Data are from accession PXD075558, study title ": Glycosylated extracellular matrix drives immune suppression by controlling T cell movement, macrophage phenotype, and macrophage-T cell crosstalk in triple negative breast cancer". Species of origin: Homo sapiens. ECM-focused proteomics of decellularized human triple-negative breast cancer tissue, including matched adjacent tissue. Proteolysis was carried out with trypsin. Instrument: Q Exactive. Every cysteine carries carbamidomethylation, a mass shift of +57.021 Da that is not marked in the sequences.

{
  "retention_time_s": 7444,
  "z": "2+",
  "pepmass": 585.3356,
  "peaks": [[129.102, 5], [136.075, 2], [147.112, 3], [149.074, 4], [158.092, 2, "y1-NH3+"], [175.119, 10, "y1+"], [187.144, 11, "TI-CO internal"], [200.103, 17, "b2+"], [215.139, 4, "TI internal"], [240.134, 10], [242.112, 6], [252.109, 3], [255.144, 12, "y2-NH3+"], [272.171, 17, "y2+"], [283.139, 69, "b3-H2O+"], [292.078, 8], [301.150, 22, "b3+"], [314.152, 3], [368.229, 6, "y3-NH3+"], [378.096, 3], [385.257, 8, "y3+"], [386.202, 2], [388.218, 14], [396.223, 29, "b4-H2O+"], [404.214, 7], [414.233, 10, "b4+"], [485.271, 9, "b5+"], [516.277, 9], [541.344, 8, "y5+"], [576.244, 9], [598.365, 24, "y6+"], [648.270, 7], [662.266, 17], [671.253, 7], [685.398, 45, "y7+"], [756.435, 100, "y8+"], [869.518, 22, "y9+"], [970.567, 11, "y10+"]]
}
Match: [+43.0058]-GVTIASGGVLPR (0.85)
Intensity explained: 78%; Bond coverage: 9 of 11; Protein: Core histone macro-H2A.2 (MACROH2A2, Q9P0M6); Residues: 97-108; Taxon: Homo sapiens; Order not fixed by the main ion series: G1-V2, G8-V9